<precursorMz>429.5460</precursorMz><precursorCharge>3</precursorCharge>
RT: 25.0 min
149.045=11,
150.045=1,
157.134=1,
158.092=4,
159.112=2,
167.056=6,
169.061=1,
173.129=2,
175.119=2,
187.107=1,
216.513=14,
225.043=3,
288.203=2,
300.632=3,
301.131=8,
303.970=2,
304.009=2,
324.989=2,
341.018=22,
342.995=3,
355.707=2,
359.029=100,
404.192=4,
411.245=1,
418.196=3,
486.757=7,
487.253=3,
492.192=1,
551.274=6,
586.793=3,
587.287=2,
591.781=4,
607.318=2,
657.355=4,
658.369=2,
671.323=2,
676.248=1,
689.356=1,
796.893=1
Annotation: 175.119 -> y1 | 288.203 -> y2 | 355.707 -> y5(2+) | 486.757 -> y7(2+) | 551.274 -> y8(2+) | 586.793 -> y9(2+) | 169.061 -> b2-17 | 158.092 -> a2
Best match: NAEFDRHELR, probability 90%
Modified residues: none
Chemical formula: C54H83N19O18
Precursor mass error: -0.1 ppm
Bond coverage: 6 of 9

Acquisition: Sample: Danio rerio. Sample details: material: photoreceptor outer segments (retina); genotype: bbs1 knockout; time: adult, 5 months; extract: sucrose gradient enriched outer segments. Protease for the digest: trypsin. Instrument = Q Exactive HF; fragmentation = HCD.